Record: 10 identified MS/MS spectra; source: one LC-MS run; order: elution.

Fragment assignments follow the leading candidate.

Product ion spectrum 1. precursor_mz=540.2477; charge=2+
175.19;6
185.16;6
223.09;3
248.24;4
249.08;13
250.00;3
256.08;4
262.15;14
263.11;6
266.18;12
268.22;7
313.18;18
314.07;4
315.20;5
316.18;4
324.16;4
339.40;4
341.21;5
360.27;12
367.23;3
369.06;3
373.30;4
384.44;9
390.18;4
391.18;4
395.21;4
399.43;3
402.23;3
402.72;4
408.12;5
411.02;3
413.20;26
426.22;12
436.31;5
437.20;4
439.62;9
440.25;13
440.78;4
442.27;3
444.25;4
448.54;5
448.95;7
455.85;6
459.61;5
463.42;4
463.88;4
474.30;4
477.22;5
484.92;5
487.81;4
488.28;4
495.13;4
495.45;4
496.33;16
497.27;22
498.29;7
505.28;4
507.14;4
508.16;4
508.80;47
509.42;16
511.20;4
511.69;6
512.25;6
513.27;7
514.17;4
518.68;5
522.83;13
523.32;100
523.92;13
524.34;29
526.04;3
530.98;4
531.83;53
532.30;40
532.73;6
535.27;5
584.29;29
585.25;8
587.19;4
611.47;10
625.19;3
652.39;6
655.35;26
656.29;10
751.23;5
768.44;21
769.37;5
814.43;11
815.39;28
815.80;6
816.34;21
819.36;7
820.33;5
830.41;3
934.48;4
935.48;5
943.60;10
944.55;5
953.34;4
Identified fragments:
| m/z | ion |
|---|---|
| 175.19 | y1 |
| 248.24 | b2-H2O |
| 249.08 | b2-NH3 |
| 262.15 | y2 |
| 266.18 | b2 |
| 814.43 | y6 |
Hits:
1. HQYIM[+15.9949]ESR (confidence 0.90)

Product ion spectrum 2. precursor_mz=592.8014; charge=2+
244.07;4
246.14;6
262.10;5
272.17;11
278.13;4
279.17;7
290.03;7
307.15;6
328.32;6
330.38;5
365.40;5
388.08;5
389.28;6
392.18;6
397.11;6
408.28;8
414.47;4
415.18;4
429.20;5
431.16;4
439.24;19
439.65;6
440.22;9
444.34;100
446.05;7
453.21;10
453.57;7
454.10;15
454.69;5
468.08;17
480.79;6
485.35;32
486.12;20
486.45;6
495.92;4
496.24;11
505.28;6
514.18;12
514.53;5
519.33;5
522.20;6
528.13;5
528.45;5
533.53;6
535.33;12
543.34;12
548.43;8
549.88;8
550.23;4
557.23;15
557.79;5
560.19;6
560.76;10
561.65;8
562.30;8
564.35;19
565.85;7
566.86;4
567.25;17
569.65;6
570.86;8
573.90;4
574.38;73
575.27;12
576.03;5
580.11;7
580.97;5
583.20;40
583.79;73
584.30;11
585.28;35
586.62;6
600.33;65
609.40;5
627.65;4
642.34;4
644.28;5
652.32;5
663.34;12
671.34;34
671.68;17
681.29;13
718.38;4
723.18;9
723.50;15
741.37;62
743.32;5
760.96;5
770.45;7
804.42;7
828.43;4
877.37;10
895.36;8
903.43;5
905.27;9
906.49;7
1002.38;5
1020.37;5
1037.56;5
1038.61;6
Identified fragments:
| m/z | ion |
|---|---|
| 244.07 | b3 |
| 397.11 | b6-H2O |
| 415.18 | b6 |
| 444.34 | y4 |
| 496.24 | b7-H2O |
| 514.18 | b7 |
| 543.34 | y5 |
| 564.35 | y13 2+ |
| 567.25 | b8-H2O |
| 583.79 | prec-H2O 2+ |
| 585.28 | b8 |
| 600.33 | y6 |
| 642.34 | b9 |
| 671.34 | y7 |
| 741.37 | b10 |
| 770.45 | y8 |
Hits:
1. GGEGGGVAGVPATR (confidence 0.99)

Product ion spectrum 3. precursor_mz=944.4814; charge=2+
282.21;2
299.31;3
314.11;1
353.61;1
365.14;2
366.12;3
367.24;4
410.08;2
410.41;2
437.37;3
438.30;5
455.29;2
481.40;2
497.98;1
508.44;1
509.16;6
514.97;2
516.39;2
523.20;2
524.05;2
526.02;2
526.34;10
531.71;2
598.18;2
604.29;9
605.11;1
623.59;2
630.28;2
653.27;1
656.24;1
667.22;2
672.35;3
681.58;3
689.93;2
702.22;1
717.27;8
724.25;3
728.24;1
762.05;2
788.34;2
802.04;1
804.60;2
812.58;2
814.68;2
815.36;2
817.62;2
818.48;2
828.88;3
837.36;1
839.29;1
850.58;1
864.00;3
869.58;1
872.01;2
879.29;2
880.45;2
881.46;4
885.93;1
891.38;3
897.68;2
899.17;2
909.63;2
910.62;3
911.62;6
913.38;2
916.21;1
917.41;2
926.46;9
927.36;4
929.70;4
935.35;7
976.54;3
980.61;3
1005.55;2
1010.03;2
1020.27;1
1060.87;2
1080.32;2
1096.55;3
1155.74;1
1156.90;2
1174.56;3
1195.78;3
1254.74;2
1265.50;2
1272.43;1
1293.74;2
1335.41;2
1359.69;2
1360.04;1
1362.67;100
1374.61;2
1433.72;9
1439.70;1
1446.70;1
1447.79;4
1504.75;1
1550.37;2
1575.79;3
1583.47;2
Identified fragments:
| m/z | ion |
|---|---|
| 366.12 | b4-H2O |
| 367.24 | b4-NH3 |
| 437.37 | b5-H2O |
| 438.30 | b5-NH3 |
| 509.16 | b6-NH3 |
| 526.34 | b6 |
| 604.29 | y6 |
| 605.11 | y6 isotope |
| 717.27 | y15 2+ |
| 891.38 | b10-NH3 |
| 980.61 | y10 |
| 1096.55 | b12 |
| 1362.67 | y14 |
| 1433.72 | y15 |
| 1575.79 | y17 |
Hits:
1. QLAAAAPPTSTSSTPTTTGK (confidence 0.99)

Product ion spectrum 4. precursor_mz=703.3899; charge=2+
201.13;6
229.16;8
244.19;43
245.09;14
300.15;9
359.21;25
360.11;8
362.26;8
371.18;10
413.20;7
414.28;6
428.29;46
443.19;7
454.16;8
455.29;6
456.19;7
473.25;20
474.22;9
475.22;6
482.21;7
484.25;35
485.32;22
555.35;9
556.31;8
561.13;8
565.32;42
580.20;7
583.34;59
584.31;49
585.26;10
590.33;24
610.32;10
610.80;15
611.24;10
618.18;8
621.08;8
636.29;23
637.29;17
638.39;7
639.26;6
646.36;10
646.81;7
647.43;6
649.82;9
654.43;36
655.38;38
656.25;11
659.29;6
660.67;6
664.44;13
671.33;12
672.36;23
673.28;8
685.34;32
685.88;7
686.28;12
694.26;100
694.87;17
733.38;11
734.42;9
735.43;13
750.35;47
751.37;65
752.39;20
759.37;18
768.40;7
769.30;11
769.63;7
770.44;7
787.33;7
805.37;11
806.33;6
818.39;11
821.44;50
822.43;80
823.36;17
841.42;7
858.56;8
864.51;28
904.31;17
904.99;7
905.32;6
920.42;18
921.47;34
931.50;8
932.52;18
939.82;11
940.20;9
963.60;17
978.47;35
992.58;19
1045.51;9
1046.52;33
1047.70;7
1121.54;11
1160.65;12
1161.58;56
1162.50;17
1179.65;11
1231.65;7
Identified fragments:
| m/z | ion |
|---|---|
| 371.18 | y3 |
| 428.29 | y4 |
| 443.19 | b4 |
| 482.21 | y9 2+ |
| 565.32 | y5 |
| 590.33 | y11 2+ |
| 646.81 | y12 2+ |
| 664.44 | y6 |
| 671.33 | b6 |
| 694.26 | prec-H2O 2+ |
| 735.43 | y7 |
| 841.42 | b8 |
| 864.51 | y8 |
| 963.60 | y9 |
| 978.47 | b9 |
| 1179.65 | y11 |
| 1231.65 | b12 |
Hits:
1. LLSEVEAVHGPVR (confidence 0.99)

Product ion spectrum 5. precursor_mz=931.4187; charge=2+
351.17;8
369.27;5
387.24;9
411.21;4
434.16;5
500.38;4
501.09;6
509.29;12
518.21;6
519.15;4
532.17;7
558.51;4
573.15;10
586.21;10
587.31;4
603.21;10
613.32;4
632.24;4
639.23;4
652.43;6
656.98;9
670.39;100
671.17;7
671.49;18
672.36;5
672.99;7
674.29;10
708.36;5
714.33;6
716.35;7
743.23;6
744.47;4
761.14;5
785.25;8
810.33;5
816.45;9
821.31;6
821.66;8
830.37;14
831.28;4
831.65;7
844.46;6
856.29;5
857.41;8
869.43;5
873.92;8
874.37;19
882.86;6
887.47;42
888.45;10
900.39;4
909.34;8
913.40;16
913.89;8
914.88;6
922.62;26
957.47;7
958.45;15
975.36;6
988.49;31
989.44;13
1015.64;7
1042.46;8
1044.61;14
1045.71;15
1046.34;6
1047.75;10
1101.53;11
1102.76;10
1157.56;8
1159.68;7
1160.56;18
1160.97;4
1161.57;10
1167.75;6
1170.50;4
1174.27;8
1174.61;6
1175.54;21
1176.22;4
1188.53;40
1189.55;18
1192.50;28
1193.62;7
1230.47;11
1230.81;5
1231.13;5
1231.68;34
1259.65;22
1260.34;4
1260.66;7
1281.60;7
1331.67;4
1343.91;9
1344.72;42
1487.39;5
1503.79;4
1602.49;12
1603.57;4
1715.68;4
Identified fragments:
| m/z | ion |
|---|---|
| 532.17 | b5 |
| 586.21 | b6-NH3 |
| 587.31 | b6-NH3 isotope |
| 603.21 | b6 |
| 652.43 | y6-H2O |
| 656.98 | y13-H2O 2+ |
| 670.39 | y6 |
| 674.29 | b7 |
| 743.23 | b8-H2O |
| 830.37 | y7 |
| 831.28 | y7 isotope |
| 856.29 | b9-H2O |
| 857.41 | b9-NH3 |
| 869.43 | y8-H2O |
| 874.37 | b9 |
| 887.47 | y8 |
| 888.45 | y8 isotope |
| 922.62 | prec-H2O 2+ |
| 957.47 | b10-H2O |
| 958.45 | b10-NH3 |
| 975.36 | b10 |
| 988.49 | y9 |
| 989.44 | y9 isotope |
| 1101.53 | y10 |
| 1170.50 | y11-H2O |
| 1174.61 | b12-H2O |
| 1175.54 | b12-NH3 |
| 1188.53 | y11 |
| 1189.55 | y11 isotope |
| 1192.50 | b12 |
| 1193.62 | b12 isotope |
| 1259.65 | y12 |
| 1715.68 | b17 |
Hits:
1. AEGC[+57.0215]NAASLTGC[+57.0215]PPTDLK (confidence 0.99)

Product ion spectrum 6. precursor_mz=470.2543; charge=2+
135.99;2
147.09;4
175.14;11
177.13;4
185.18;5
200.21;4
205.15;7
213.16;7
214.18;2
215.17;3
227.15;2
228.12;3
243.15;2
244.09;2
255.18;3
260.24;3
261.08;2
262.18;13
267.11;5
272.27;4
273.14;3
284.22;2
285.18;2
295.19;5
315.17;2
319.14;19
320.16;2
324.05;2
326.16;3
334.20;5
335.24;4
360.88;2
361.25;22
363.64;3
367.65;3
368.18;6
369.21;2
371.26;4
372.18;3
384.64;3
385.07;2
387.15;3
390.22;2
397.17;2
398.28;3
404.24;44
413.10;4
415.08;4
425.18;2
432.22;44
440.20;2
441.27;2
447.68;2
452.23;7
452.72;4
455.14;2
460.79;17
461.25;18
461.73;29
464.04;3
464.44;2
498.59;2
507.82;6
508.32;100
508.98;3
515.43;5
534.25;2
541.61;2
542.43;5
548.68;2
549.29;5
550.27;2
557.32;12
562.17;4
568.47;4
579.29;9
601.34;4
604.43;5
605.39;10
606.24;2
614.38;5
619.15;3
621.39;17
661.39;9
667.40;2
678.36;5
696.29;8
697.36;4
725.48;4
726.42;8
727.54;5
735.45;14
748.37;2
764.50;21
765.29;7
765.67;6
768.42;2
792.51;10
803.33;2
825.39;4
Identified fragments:
| m/z | ion |
|---|---|
| 175.14 | y1 |
| 177.13 | a2 |
| 205.15 | b2 |
| 262.18 | y2 |
| 319.14 | b3 |
| 361.25 | y3 |
| 404.24 | a4 |
| 432.22 | b4 |
| 461.25 | prec-H2O 2+ |
| 508.32 | y4 |
| 579.29 | b5 |
| 621.39 | y5 |
| 661.39 | b6-NH3 |
| 678.36 | b6 |
| 735.45 | y6 |
| 792.51 | y7 |
Hits:
1. FGNIFVSR (confidence 0.99)

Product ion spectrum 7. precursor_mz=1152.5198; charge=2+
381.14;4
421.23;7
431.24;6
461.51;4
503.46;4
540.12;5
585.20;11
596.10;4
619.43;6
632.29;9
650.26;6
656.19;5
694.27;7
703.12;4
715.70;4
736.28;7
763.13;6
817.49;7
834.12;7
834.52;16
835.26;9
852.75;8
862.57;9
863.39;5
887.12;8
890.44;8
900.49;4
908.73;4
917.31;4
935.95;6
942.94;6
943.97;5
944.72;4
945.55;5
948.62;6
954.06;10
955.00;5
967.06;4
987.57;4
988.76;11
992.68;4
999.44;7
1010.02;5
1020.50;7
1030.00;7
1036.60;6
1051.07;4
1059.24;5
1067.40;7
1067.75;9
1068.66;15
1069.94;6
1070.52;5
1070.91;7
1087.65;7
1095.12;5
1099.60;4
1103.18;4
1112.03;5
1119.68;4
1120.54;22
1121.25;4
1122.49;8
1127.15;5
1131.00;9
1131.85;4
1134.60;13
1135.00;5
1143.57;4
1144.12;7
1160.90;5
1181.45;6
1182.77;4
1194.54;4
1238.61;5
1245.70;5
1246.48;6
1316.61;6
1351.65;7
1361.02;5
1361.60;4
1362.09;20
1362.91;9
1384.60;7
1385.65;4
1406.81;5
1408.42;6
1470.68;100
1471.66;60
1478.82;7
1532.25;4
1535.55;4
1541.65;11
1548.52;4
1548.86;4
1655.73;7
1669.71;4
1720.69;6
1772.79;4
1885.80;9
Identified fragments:
| m/z | ion |
|---|---|
| 585.20 | y4 |
| 632.29 | b5-H2O |
| 650.26 | b5 |
| 656.19 | y5 |
| 834.52 | b7 |
| 987.57 | y8 |
| 988.76 | b9 |
| 1245.70 | y10 |
| 1316.61 | y11 |
| 1470.68 | y13 |
| 1471.66 | y13 isotope |
| 1535.55 | b14 |
| 1541.65 | y14 |
Hits:
1. ELEYDLAPGAEEAM[+15.9949]LAYM[+15.9949]QK (confidence 0.99)

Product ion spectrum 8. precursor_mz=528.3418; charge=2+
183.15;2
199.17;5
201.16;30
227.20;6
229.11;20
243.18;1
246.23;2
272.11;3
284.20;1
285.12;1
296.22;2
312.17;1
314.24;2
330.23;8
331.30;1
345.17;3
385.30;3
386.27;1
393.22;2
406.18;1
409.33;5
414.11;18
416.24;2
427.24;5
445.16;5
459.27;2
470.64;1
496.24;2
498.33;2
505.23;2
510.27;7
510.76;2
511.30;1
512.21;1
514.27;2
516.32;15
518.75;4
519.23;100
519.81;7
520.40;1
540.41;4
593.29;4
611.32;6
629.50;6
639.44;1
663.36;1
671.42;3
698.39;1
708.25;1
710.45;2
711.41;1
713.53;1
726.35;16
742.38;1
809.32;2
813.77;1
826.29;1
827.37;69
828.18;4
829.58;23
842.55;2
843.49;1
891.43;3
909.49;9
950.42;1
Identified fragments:
| m/z | ion |
|---|---|
| 199.17 | a2 |
| 227.20 | b2 |
| 409.33 | b4-H2O |
| 427.24 | b4 |
| 498.33 | y5-H2O |
| 516.32 | y5 |
| 519.23 | prec-H2O 2+ |
| 540.41 | b5 |
| 629.50 | y6 |
| 829.58 | y8 |
| 909.49 | b9 |
Hits:
1. LLSLLGQALK (confidence 0.99)

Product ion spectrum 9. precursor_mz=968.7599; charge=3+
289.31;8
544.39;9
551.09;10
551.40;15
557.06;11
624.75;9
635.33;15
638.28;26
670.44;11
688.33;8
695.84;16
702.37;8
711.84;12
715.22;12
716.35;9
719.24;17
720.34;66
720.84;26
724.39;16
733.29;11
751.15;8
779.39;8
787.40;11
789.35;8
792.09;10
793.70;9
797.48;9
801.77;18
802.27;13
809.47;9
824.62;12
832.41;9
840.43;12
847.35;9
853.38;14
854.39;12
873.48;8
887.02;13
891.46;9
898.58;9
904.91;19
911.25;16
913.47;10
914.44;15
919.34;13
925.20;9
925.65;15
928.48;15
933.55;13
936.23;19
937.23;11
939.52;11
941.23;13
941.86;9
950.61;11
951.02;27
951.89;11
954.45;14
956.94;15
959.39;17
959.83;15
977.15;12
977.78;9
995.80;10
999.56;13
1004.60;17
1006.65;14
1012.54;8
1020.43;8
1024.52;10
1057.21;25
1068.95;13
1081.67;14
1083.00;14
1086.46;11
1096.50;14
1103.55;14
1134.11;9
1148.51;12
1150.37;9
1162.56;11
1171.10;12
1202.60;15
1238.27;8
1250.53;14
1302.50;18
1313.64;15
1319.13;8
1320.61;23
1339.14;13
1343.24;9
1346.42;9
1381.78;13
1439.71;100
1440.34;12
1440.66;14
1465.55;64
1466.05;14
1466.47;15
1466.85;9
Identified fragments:
| m/z | ion |
|---|---|
| 551.40 | y5 |
| 720.34 | y13 2+ |
| 724.39 | b6 |
| 733.29 | b13 2+ |
| 847.35 | b15 2+ |
| 904.91 | b16 2+ |
| 928.48 | b8 |
| 999.56 | b9 |
| 1086.46 | b10 |
| 1096.50 | y10 |
| 1134.11 | b20 2+ |
| 1302.50 | b12 |
| 1320.61 | y24 2+ |
| 1439.71 | y13 |
| 1465.55 | b13 |
Hits:
1. YTSDEKGFASDTYPMDESELSYALGK (confidence 0.99)

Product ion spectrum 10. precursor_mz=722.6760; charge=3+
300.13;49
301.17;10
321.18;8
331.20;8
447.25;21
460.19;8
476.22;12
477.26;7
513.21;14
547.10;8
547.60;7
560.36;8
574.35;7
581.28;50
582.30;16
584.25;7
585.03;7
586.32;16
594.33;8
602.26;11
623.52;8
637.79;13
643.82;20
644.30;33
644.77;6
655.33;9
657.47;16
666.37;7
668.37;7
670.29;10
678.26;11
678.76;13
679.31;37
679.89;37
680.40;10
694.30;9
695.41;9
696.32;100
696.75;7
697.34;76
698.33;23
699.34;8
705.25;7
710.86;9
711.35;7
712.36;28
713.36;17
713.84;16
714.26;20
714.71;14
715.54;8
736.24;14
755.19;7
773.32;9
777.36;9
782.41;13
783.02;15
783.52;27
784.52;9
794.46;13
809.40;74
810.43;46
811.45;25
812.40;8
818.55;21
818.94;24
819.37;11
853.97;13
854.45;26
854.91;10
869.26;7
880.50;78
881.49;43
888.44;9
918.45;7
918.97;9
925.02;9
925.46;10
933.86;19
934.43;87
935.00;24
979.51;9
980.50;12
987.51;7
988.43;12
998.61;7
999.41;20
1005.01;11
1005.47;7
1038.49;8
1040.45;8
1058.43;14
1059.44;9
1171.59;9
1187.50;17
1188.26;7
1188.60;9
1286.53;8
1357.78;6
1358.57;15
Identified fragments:
| m/z | ion |
|---|---|
| 300.13 | b3 |
| 321.18 | y3 |
| 581.28 | y5 |
| 582.30 | y5 isotope |
| 594.33 | b11 2+ |
| 644.30 | b12 2+ |
| 678.76 | y12 2+ |
| 679.31 | b13 2+ |
| 694.30 | b7-H2O |
| 696.32 | y6 |
| 712.36 | b7 |
| 713.36 | b7 isotope |
| 809.40 | y7 |
| 810.43 | y7 isotope |
| 880.50 | y8 |
| 881.49 | y8 isotope |
| 934.43 | y17 2+ |
| 979.51 | y9 |
| 1187.50 | b11 |
| 1286.53 | b12 |
| 1357.78 | b13 |
Hits:
1. DALPDSIVC[+57.0215]TDVALDPYSSK (confidence 0.99)

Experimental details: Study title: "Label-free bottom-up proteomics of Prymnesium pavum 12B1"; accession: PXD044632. Taxonomy: Prymnesium parvum. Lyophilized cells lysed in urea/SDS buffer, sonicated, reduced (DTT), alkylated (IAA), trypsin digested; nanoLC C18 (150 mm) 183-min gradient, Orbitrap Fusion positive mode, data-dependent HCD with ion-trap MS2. Sample details: strain: 12B1; material: lyophilized cell pellet; extract: tryptic peptides (urea/SDS lysate). Digestion: trypsin. Fragmentation: CID; instrument: Orbitrap Fusion. Expect fragment mass errors of up to 0.5 m/z.